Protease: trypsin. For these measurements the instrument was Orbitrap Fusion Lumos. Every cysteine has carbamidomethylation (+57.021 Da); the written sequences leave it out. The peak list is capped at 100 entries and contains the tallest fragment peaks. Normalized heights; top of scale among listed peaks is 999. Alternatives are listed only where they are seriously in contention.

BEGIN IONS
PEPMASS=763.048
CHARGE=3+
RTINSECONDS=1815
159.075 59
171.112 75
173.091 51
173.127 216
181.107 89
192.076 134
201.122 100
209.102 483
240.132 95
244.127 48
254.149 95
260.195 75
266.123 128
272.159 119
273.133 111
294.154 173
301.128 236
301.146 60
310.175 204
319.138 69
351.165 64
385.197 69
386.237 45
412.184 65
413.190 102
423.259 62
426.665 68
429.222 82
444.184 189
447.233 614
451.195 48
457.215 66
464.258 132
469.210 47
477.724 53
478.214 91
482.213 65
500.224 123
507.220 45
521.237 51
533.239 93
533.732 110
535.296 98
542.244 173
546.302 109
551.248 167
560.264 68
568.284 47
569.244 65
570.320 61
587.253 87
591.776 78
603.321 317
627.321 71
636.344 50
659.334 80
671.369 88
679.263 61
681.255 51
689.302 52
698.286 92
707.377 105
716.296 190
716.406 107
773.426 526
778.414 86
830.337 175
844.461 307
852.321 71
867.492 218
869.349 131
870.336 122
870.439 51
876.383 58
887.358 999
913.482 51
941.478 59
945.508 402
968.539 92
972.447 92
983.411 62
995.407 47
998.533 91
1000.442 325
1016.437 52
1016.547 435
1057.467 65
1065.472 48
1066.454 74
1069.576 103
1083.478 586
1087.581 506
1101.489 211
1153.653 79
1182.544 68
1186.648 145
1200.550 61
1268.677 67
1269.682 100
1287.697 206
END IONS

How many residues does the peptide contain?
23 residues in total.

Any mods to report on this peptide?
No modifications to list.

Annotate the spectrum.
GI internal	171.112
AT internal	173.091
TV-28 internal	173.127
a2	181.107
TV internal	201.122
b2	209.102
AAT internal	244.127
GIT-18 internal	254.149
b3	266.123
GIT internal	272.159
HY-28 internal	273.133
GVH internal	294.154
HY internal	301.128
ATAG internal	301.146
y2	310.175
a4	385.197
b4	413.190
y3-18	429.222
b9^2	444.184
y3	447.233
GVHY internal	457.215
y9-18^2	464.258
b5-18	482.213
b5	500.224
b11-18^2	542.244
y4	546.302
b11^2	551.248
b6-18	569.244
b6	587.253
b12-18^2	591.776
y5	603.321
b7-18	698.286
b7	716.296
y6	716.406
y7	773.426
b8	830.337
y8	844.461
b9-18	869.349
b9-17	870.336
b9	887.358
y9	945.508
a10	972.447
b10-17	983.411
y10-18	998.533
b10	1000.442
y10	1016.547
y11-18	1069.576
b11-18	1083.478
y11	1087.581
b11	1101.489
b12-18	1182.544
y12	1186.648
b12	1200.550
y13-18	1269.682
y13	1287.697

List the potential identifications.
* AHGFSSENGITVAATAGIGVHYK: secure

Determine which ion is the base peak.
Ion b9 is the peak at m/z 887.358: the first 9 residues (AHGFSSENG), charge 1+.

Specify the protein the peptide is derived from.
Glutamate dehydrogenase (Fjoh_0709, A5FM17), residues 189 to 211.

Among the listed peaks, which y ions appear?
y2, y3, y4, y5, y6, y7, y8, y9, y10, y11, y12 and y13.

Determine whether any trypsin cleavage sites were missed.
The peptide contains none.